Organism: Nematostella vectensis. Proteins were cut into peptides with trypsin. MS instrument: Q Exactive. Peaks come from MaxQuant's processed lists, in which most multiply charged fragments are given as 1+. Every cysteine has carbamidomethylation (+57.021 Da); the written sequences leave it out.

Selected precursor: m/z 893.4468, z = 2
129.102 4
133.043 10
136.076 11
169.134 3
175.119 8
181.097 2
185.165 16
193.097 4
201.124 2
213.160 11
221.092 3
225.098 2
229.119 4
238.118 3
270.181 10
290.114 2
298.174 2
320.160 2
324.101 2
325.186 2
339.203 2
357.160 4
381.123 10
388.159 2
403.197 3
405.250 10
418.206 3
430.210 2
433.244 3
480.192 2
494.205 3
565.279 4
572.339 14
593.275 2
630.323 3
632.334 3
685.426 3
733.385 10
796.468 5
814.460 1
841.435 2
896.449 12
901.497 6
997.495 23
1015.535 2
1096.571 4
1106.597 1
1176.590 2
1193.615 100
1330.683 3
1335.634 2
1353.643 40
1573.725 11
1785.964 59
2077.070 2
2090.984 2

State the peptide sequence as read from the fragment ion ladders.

The uncharged mass of the precursor at m/z 893.4468 (2+) is 1784.879 Da.

We read the y series from the C-terminus, starting from water plus a proton (19.018):
y1 175.119: +156.101 = R
y3 418.206: +243.087 = a gap (could be D + Q, or E + N, or G + W, in either order)
y5 632.334: +214.128 = a gap (could be L/I + T, in either order)
y6 733.385: +101.051 = T
y7 896.449: +163.064 = Y
y8 997.495: +101.046 = T
y9 1096.571: +99.076 = V
y10 1193.615: +97.044 = P
y11 1353.643: +160.028 = C(+57.02)
y13 1573.725: +220.082 = a gap (could be G + Y, in either order)
MH+ minus the last y ion: 212.16 = a gap (could be L/I + V, in either order)

b ions read from the N-terminal end; the starting point is a proton (1.007):
b2 213.160: +212.153 = a gap (could be L/I + V, in either order)
b3 270.181: +57.021 = G
b4 433.244: +163.063 = Y
b5 593.275: +160.031 = C(+57.02)

From these steps alone: <212.153>GYCPVTYT<214.128><243.087>R.

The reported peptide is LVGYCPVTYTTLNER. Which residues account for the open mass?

The gap of 212.153 is LV, calculated 212.152.
The gap of 214.128 is TL, calculated 214.132.
The gap of 243.087 is NE, calculated 243.086.
The whole peptide comes to 1784.877 Da, against 1784.879 measured.

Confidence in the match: 99%
Assignments: 1193.62 y(10)+, 1353.64 y(11)+, 997.50 y(8)+, 185.17 a(2)+, 896.45 y(7)+, 1573.73 y(13)+, 213.16 b(2)+, 136.08 imm(Y), 381.12 internal GYC, 733.39 y(6)+, 270.18 b(3)+, 405.25 a(4)+, 133.04 imm(C(cam)), 175.12 y(1)+, 565.28 a(5)+, 193.10 internal GY-CO, 357.16 internal CPV, 1096.57 y(9)+, 433.24 b(4)+, 632.33 y(5)+, 221.09 internal GY, 418.21 y(3)+, 480.19 internal VGYC, 324.10 internal YC, 320.16 internal VGY, 1176.59 y(10)-NH3+, 593.28 b(5)+, 201.12 internal VT, 298.17 internal PVT, 1335.63 y(11)-H2O+